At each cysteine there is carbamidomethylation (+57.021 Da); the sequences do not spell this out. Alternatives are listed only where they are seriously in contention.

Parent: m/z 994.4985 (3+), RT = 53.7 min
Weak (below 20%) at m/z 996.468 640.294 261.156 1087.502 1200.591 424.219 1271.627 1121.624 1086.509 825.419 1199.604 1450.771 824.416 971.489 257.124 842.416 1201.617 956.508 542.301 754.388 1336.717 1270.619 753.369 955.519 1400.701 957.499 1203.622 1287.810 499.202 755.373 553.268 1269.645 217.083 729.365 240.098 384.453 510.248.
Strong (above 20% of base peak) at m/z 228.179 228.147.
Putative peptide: LVGGISEADISEQGVQQALDFALSEYNK
Certainty: probable, 90%
Lower-ranked matches: none in contention
Modifications: none
Molecular formula: C130H205N33O47
Precursor mass error: +2.4 ppm
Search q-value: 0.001
Protein match: Cystatin C (CST3, A0A3Q2I5T2)
Location: 34-61
Taxon: Equus caballus
Termini: one end was not made by the enzyme
Order not fixed by the main ion series: L1-D9, S11-Q17, N27-K28
Peak assignments:
261.156 → y2
424.219 → y3
553.268 → y4
640.294 → y5
753.369 → y6
755.373 → y13-NH3^2
824.416 → y7
825.419 → y7+i
842.416 → b9
955.519 → b10
971.489 → y8
1086.509 → y9
1199.604 → y10
1270.619 → y11
1271.627 → y11+i

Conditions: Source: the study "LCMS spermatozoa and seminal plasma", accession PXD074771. The sample was taken from Equus caballus. Sample conditions: material: seminal plasma. Protease used: trypsin. MS/MS on Q Exactive HF, fragmentation by HCD.